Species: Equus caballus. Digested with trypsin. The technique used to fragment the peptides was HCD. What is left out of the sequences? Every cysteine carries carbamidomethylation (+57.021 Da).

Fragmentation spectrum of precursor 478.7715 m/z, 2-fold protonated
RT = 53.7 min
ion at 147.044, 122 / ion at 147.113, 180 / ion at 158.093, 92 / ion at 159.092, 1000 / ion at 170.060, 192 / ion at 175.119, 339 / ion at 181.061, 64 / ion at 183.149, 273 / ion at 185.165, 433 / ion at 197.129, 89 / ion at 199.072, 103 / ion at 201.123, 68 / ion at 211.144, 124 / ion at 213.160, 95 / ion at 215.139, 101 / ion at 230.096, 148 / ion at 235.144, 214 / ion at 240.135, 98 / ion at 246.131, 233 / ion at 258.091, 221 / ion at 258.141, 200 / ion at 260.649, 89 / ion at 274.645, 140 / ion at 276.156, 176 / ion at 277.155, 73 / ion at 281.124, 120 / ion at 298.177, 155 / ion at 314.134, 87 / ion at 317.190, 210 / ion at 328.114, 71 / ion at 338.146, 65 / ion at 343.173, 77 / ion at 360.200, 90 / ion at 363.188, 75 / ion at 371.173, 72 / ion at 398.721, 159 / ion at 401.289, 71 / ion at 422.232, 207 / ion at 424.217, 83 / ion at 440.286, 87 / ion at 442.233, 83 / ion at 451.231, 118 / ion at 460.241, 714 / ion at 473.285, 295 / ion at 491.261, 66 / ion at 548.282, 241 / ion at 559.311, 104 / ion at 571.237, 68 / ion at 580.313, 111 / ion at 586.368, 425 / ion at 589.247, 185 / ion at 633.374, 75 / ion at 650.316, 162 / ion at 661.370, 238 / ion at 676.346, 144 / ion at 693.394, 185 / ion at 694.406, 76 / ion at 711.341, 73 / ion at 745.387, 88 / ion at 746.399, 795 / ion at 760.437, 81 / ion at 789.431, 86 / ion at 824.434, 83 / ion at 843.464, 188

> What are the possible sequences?
LPCILNAR, 99%

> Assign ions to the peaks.
y1-NH3+: 158.093
y1+: 175.119
a2+: 183.149
b2+: 211.144
y3+: 360.200
b3+: 371.173
y7++: 422.232
y4+: 473.285
y5+: 586.368
y6+: 746.399